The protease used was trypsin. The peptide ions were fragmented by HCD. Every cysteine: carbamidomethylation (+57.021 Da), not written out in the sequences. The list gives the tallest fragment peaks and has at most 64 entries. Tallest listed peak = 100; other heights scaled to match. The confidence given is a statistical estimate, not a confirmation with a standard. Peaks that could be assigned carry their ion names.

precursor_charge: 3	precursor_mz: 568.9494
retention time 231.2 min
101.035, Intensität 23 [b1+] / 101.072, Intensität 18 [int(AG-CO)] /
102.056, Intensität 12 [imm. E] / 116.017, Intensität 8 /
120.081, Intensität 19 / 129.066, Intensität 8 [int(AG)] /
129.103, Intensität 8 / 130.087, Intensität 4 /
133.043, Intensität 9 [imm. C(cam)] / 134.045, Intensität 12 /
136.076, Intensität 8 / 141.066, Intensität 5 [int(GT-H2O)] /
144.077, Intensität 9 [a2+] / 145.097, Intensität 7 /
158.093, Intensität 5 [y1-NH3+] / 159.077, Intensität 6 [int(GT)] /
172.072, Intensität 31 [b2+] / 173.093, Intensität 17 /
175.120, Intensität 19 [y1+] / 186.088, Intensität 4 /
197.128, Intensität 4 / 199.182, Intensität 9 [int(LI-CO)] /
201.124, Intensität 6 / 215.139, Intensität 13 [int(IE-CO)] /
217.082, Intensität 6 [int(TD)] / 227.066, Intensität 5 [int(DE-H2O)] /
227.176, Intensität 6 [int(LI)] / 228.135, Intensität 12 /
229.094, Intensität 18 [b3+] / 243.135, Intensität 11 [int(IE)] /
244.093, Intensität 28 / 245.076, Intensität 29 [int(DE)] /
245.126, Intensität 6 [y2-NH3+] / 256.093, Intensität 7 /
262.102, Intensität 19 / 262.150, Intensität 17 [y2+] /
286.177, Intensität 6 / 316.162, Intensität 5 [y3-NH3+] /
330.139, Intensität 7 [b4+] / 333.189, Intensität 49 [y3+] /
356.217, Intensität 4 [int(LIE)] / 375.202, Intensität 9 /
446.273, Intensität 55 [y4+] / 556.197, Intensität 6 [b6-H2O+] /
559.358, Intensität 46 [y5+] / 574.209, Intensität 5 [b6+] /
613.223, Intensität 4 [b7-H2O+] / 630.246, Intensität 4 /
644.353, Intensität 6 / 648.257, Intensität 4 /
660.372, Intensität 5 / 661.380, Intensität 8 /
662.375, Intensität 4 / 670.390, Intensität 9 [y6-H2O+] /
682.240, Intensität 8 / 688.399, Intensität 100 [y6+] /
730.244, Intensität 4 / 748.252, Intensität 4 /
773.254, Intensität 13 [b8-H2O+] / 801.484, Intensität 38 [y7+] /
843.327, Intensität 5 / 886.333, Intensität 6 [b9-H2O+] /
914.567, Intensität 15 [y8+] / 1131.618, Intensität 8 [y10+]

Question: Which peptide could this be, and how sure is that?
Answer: (carb)-GAGTDEGCLIEILASR
How sure: 99%

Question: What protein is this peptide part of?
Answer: Annexin A4 (ANXA4, P09525), residues 101 to 116.

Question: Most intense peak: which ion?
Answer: m/z 688.399 is labelled y6+, which refers to the last 6 residues (EILASR), charge 1+.

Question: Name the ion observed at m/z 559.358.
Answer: m/z 559.358: y5+, the last 5 residues (ILASR), charge 1+.

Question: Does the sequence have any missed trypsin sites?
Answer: There are none.